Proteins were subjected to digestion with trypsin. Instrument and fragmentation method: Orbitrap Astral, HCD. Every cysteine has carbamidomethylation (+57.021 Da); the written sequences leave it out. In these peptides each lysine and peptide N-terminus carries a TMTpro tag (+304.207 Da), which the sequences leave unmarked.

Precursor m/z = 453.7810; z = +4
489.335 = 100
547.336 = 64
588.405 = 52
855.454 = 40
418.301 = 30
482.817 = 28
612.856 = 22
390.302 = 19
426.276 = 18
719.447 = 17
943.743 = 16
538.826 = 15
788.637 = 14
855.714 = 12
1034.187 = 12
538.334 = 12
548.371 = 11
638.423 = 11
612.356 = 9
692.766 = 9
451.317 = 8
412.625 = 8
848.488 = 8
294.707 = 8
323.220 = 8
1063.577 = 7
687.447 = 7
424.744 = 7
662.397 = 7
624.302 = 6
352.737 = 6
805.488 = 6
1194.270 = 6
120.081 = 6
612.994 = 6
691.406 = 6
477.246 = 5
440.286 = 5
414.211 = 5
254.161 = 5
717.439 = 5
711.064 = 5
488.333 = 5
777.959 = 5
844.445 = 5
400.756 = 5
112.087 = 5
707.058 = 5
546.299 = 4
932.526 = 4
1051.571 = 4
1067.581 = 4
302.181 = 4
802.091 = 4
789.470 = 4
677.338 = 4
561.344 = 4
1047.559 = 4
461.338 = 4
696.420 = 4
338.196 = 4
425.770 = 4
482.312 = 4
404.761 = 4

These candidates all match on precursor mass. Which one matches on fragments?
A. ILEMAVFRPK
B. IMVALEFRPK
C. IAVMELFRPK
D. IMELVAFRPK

C. Counting the matched b and y ions gives 5 for A, 7 for B, 13 for C and 5 for D.

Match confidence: very high, 99%
Identified fragments:
112.087 → immonium R-NH3
120.081 → immonium F
254.161 → int RP
352.737 → y3^2
390.302 → a1
418.301 → b1
426.276 → y4^2
451.317 → y1
461.338 → a2
482.817 → y5^2
489.335 → b2
538.334 → y6-H2O^2
538.826 → y6-NH3^2
547.336 → y6^2
548.371 → y2
588.405 → b3
612.856 → y7^2
662.397 → y8^2
687.447 → y3-NH3
719.447 → b4
848.488 → b5